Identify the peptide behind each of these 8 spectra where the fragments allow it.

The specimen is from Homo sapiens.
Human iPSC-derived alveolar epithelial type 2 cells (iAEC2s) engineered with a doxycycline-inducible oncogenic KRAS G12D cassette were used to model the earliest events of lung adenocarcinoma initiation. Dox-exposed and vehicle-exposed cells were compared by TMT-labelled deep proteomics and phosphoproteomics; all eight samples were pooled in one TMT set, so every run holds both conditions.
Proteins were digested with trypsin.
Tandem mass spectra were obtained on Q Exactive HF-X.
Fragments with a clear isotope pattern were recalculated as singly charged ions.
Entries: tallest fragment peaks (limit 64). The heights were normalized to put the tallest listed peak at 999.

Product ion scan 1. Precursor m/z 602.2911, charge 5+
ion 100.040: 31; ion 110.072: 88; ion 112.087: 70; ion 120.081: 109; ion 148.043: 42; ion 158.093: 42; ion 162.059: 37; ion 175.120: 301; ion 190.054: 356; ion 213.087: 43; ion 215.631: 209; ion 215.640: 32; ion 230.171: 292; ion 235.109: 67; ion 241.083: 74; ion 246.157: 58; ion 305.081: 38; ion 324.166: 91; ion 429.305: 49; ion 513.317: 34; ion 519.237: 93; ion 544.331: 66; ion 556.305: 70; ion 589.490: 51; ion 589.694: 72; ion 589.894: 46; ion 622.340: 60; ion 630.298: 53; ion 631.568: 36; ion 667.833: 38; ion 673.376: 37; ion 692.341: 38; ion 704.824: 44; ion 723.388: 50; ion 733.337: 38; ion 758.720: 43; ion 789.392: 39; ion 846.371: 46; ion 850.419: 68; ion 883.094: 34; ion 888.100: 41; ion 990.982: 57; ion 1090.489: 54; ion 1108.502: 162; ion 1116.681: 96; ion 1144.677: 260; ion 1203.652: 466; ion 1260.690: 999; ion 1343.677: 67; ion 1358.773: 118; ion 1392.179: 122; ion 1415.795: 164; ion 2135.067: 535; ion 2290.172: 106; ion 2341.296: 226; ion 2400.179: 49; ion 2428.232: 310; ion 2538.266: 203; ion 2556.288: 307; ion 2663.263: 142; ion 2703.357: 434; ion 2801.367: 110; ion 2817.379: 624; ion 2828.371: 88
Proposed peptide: [Acetyl]-M[Oxidation]DFQHRPGGK[TMT6plex]TGSGGVASSSESNRDR (confidence 90%)
Calculated mass: 3006.4165 Da | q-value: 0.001 | Residues whose order the peaks leave open: H5-R6, P7-T11, S13-V16, S18-E21, S22-D25
Peaks accounted for: H immonium = 110.072; R-NH3 immonium = 112.087; F immonium = 120.081; y1-NH3 = 158.093; a1 = 162.059; y1 = 175.120; b1 = 190.054; whole tag = 230.171; b2-CH4SO = 241.083; b2 = 305.081; y5 2+ = 324.166; y9 2+ = 519.237; precursor-CH4SO 5+ = 589.490; precursor-CH4SO 5+ iso1 = 589.694; precursor-CH4SO 5+ iso2 = 589.894; y5-NH3 = 630.298; y14 2+ = 704.824; y15 2+ = 733.337; y7-NH3 = 846.371; y10-H2O = 1090.489; y10 = 1108.502; y24-NH3 2+ = 1343.677; y20 = 2135.067; y22 = 2428.232; y23-H2O = 2538.266; y23 = 2556.288; y24 = 2703.357; y25-NH3 = 2801.367

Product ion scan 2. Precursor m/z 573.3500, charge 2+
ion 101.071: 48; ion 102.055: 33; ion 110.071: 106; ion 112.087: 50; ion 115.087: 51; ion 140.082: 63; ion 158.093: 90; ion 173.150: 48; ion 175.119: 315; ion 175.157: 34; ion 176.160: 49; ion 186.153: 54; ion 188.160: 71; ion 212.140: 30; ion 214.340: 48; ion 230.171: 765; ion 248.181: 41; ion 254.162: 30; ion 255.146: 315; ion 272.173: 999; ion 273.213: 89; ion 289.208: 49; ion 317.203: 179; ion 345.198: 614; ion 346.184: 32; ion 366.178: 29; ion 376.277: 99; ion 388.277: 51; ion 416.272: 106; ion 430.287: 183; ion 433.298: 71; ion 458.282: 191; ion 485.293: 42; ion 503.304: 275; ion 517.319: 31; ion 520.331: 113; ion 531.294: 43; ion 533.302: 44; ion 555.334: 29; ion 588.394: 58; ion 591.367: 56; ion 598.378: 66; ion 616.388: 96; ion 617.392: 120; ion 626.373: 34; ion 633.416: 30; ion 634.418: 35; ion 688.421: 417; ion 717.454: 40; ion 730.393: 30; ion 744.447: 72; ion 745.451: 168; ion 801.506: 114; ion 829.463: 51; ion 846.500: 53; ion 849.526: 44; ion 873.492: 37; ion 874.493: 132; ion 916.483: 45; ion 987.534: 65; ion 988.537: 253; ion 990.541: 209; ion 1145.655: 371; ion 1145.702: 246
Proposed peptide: [TMT6plex]-DLPASGK[TMT6plex] (confidence 90%)
Calculated mass: 1144.6858 Da | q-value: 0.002 | Residues whose order the peaks leave open: none
Peaks accounted for: whole tag = 230.171; a1 = 317.203; b1 = 345.198; y1 = 376.277; y2-NH3 = 416.272; a2 = 430.287; y2 = 433.298; b2 = 458.282; y3-NH3 = 503.304; y3 = 520.331; b3 = 555.334; y4 = 591.367; a4 = 598.378; b4 = 626.373; y5 = 688.421; y6 = 801.506; precursor = 1145.702

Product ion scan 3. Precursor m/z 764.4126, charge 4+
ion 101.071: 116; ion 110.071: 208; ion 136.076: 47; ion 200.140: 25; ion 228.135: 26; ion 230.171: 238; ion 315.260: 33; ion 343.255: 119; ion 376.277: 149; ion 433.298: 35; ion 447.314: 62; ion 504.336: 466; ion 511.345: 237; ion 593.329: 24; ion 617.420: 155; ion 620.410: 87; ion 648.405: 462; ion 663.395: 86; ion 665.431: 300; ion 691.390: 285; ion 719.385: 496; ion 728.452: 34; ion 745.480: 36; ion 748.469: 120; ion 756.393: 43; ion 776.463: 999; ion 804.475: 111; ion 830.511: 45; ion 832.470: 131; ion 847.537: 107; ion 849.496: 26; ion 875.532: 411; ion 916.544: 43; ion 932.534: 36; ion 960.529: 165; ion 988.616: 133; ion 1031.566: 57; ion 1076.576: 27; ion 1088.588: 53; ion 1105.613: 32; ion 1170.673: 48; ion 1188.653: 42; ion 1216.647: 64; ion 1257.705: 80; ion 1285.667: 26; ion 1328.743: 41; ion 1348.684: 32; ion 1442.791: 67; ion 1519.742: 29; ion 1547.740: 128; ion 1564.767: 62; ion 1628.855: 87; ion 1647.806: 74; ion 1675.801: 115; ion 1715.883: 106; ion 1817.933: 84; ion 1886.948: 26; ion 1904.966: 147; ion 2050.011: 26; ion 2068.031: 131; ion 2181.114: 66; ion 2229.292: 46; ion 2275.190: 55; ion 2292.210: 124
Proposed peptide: [TMT6plex]-IPAHQVLYSTSGENASGK[TMT6plex]YC[Carbamidomethyl]GK[TMT6plex] (confidence 99%)
Calculated mass: 3053.6213 Da | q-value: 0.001 | Residues whose order the peaks leave open: P2-A3, Y8-T10, G12-E13, G17-K18
Peaks accounted for: Q immonium = 101.071; H immonium = 110.071; Y immonium = 136.076; internal QV-CO = 200.140; internal QV = 228.135; whole tag = 230.171; a1 = 315.260; b1 = 343.255; y1 = 376.277; y2 = 433.298; b3 = 511.345; y3 = 593.329; a4 = 620.410; b4 = 648.405; a5 = 748.469; y4 = 756.393; b5 = 776.463; a6 = 847.537; b6 = 875.532; b7 = 988.616; y6 = 1170.673; y7 = 1257.705; y8 = 1328.743; y9 = 1442.791; y11 = 1628.855; y12 = 1715.883; y14-NH3 = 1886.948; y15-NH3 = 2050.011

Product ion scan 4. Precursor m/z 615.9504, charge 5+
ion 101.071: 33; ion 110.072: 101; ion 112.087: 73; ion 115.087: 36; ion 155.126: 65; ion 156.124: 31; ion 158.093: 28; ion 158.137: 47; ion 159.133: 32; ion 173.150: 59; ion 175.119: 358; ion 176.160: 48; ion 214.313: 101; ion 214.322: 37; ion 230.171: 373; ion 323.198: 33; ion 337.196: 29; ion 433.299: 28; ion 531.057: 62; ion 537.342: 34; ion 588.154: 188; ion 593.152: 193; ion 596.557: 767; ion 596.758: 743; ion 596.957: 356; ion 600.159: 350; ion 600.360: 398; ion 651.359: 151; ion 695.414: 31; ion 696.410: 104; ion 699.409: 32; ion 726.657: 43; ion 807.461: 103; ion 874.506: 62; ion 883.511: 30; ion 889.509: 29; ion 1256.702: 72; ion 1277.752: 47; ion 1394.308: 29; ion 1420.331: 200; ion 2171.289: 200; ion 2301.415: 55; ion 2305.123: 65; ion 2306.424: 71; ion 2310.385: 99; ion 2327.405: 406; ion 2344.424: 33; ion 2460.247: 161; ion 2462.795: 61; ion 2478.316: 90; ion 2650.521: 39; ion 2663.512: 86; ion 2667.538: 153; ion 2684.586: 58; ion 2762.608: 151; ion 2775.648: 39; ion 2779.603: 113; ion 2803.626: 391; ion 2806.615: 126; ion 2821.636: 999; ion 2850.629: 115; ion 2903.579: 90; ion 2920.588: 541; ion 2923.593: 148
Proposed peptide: not identified

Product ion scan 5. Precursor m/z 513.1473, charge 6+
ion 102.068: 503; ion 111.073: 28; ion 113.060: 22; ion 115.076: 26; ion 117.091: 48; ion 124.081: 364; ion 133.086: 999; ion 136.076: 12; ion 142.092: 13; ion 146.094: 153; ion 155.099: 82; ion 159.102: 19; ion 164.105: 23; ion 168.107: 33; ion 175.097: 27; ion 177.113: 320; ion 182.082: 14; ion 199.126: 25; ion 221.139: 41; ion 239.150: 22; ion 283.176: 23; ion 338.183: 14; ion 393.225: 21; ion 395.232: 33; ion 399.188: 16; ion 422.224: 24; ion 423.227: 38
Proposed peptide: not identified

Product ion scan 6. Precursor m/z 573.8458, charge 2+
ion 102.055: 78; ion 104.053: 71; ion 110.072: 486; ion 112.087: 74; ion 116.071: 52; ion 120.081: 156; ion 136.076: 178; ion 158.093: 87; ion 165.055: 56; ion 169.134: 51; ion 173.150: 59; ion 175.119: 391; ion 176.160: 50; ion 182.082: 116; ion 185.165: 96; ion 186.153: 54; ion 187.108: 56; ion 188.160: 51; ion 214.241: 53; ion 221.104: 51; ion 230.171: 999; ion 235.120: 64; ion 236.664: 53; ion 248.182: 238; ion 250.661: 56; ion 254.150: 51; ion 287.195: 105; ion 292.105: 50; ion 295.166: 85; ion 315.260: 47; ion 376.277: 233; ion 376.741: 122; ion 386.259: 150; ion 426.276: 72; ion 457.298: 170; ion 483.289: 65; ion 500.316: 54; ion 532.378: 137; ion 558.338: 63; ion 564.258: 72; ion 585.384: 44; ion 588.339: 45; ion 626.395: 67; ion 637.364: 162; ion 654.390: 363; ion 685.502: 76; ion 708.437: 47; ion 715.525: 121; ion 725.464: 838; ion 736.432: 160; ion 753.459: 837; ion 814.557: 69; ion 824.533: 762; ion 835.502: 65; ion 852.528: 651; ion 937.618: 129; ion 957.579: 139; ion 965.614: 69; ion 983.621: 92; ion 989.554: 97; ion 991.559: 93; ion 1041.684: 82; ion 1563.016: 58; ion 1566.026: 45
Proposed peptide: none found

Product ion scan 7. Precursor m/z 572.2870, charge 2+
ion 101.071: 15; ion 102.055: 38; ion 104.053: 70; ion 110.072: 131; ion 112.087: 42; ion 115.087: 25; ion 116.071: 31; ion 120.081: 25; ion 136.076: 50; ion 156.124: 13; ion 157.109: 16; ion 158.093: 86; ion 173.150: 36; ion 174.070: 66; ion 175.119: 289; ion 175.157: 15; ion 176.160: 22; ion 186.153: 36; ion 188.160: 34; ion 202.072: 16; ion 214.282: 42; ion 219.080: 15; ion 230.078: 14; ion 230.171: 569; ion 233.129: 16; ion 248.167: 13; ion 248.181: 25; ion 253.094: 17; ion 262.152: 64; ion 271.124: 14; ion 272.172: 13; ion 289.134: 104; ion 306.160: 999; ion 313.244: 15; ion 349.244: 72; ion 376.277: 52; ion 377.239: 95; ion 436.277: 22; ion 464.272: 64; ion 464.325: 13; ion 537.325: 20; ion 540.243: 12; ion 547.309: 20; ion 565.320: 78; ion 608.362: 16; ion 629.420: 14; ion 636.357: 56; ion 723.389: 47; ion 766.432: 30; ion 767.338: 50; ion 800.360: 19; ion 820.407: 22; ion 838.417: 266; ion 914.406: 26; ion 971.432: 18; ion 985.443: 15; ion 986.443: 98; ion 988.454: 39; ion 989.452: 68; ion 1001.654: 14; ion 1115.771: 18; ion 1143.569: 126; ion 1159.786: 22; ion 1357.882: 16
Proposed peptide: [TMT6plex]-FSTASDMR (confidence 95%)
Calculated mass: 1142.5593 Da | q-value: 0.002 | Residues whose order the peaks leave open: none
Peaks accounted for: M immonium = 104.053; R-NH3 immonium = 112.087; F immonium = 120.081; y1-H2O = 157.109; y1-NH3 = 158.093; y1 = 175.119; whole tag = 230.171; y2-NH3 = 289.134; y2 = 306.160; a1 = 349.244; b1 = 377.239; a2 = 436.277; b2 = 464.272; a3 = 537.325; b3-H2O = 547.309; b3 = 565.320; a4 = 608.362; b4 = 636.357; b5 = 723.389; y7 = 767.338; b6-H2O = 820.407; b6 = 838.417; precursor = 1143.569

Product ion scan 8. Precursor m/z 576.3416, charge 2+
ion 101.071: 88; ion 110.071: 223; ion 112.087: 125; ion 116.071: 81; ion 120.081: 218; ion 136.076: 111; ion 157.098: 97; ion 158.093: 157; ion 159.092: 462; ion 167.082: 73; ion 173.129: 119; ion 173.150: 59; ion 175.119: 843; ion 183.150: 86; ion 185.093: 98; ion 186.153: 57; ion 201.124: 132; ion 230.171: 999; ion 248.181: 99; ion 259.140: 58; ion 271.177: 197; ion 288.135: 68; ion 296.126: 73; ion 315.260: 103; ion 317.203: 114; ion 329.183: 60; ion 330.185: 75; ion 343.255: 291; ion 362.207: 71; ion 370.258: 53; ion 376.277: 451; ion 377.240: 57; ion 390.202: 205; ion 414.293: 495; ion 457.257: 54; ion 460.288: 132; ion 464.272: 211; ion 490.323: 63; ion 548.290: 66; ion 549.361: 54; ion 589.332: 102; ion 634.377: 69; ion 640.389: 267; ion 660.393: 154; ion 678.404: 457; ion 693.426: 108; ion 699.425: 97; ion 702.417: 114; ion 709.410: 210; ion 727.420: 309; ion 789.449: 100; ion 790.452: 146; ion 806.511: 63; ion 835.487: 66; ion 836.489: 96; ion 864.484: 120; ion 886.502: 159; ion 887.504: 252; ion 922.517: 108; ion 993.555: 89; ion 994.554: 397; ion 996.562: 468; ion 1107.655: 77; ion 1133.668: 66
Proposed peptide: [TMT6plex]-SFITWLR (confidence 75%); or none of these (confidence 25%)
Peaks accounted for: R-NH3 immonium = 112.087; F immonium = 120.081; y1-NH3 = 158.093; W immonium = 159.092; y1 = 175.119; whole tag = 230.171; y2-NH3 = 271.177; b1 = 317.203; internal FIT = 362.207; y3-NH3 = 457.257; b2 = 464.272; internal FITW = 548.290; a3 = 549.361; b4-H2O = 660.393; b4 = 678.404; y6 = 835.487; a5 = 836.489; b5 = 864.484